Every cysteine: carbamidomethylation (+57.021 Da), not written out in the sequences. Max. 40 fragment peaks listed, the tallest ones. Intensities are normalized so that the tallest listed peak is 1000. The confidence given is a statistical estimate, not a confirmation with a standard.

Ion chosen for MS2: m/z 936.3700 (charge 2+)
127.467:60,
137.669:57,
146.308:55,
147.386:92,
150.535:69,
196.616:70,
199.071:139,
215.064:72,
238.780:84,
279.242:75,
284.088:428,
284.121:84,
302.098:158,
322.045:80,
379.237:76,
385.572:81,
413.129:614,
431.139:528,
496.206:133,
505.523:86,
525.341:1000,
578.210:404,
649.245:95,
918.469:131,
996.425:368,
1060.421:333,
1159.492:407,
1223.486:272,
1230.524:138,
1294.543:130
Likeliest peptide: [Acetyl]-GDSEFAYGSSM[Oxidation]SVDSM[Oxidation]K - 90%
PTMs: acetylation on the N-terminus, oxidation on M11 and oxidation on M16
Elemental formula: C76H114N18O33S2
Theoretical neutral mass: 1870.7237 Da
Mass error: +0.9 ppm
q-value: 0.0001
Residues whose order the peaks leave open: G1-D2, G8-V13, D14-K17
Explained peaks:
127.467:60 none,
137.669:57 none,
146.308:55 none,
147.386:92 none,
150.535:69 none,
196.616:70 none,
199.071:139 none,
215.064:72 b2,
238.780:84 none,
279.242:75 none,
284.088:428 b3-H2O,
284.121:84 none,
302.098:158 b3,
322.045:80 none,
379.237:76 none,
385.572:81 none,
413.129:614 b4-H2O,
431.139:528 b4,
496.206:133 y4,
505.523:86 none,
525.341:1000 none,
578.210:404 b5,
649.245:95 b6,
918.469:131 none,
996.425:368 y10-CH4SO,
1060.421:333 y10,
1159.492:407 y11-CH4SO,
1223.486:272 y11,
1230.524:138 y12-CH4SO,
1294.543:130 y12

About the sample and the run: Species listed for the study: Spodoptera frugiperda and Trichoplusia ni. The proteins had been digested by trypsin. Note that fragments of known charge are reported as if singly charged.